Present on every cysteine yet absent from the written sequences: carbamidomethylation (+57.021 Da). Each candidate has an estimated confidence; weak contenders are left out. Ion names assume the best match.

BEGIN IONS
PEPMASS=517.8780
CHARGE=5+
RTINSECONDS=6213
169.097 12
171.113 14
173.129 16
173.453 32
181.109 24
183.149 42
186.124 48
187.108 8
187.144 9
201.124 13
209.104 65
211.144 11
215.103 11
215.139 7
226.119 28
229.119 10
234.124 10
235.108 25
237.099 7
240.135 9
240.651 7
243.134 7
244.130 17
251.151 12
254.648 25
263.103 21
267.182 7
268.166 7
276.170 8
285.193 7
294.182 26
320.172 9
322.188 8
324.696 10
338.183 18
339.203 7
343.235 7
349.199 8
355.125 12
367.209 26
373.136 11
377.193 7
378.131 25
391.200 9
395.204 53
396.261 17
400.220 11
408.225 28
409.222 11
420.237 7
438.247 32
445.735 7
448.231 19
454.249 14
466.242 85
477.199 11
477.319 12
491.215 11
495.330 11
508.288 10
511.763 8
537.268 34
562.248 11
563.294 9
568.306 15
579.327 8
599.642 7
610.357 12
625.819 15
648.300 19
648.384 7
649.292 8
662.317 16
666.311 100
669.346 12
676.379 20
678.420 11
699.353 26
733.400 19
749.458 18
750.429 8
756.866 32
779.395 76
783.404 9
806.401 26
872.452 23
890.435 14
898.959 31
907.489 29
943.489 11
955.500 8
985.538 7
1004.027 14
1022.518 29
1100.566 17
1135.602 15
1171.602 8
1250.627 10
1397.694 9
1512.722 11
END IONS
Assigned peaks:
- y2, 294.18
- y3, 408.23
- y4, 537.27
- y5, 666.31
- y6, 779.40
- y7, 907.49
- y7 2+, 454.25
- y8, 1022.52
- y8 2+, 511.76
- y9, 1135.60
- y9 2+, 568.31
- y10, 1250.63
- y10 2+, 625.82
- y11, 1397.69
- y11 2+, 699.35
- y12, 1512.72
- y12 2+, 756.87
- y13 2+, 806.40
- y15 2+, 898.96
- y15 3+, 599.64
- y16 2+, 955.50
- y17 2+, 1004.03
- b2, 171.11
- b5, 508.29
- b5 2+, 254.65
- b6, 579.33
- b7, 676.38
- y2-H2O, 276.17
- y3-NH3, 391.20
- y5-H2O, 648.30
- y7-NH3 2+, 445.74
- b3-H2O, 240.14
- a7, 648.38
- int PIG, 268.17
- int GKV, 285.19
- int SIH-H2O, 320.17
- int IHA, 322.19
- int SIH, 338.18
- int APIG, 339.20
- int EEN-H2O, 355.13
- int EEN, 373.14
- int DFD, 378.13
- int GSIH, 395.20
- int PIGK, 396.26
- int GKVD, 400.22
- int SIHA, 409.22
- int VDFD, 477.20
- int DFDL, 491.22
- int PIGKV, 495.33
- int PIGKVD, 610.36
Shortlist:
#1 LGSIHAPIGKVDFDLDKIEENFK (confidence 0.99)
Modifications: none
Calculated monoisotopic mass: 2584.3537 Da
Precursor error: -0.0 ppm
Share of listed intensity explained: 52%
Bonds covered: 17 of 22
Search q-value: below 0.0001
Taxon: Fusobacterium nucleatum
Neutral mass: 2584.354 Da

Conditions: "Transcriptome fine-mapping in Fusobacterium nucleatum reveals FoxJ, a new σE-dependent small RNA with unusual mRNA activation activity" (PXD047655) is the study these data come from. The sample derives from Fusobacterium nucleatum subsp. nucleatum ATCC 23726. Sample details: strain: ATCC 23726; material: cells; genome: NZ_CP028109.1. Cleavage enzyme: trypsin. Note that the data were acquired on Orbitrap Fusion with HCD fragmentation.